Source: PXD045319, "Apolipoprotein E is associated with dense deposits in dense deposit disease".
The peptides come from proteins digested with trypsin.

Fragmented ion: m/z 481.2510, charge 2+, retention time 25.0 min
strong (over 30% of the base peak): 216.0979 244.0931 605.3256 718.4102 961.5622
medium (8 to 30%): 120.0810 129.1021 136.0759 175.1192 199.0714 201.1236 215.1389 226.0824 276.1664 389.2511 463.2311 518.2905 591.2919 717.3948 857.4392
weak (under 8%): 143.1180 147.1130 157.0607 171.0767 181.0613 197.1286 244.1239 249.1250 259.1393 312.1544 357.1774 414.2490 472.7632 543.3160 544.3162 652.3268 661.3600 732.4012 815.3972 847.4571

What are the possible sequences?
- NEISELTR | 0.99

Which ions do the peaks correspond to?
y5+ 605.3256, y6+ 718.4102, a2+ 216.0979, b2+ 244.0931, int. IS 201.1236, y1+ 175.1192, y3+ 389.2511, y4+ 518.2905, b2-H2O+ 226.0824, y2+ 276.1664, int. LT 215.1389, int. LT-H2O 197.1286, b3+ 357.1774, y7+ 847.4571, y2-NH3+ 259.1393

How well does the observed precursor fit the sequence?
Theoretical m/z = 481.2511, thus error = -0.2 ppm.

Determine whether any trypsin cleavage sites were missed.
No, none.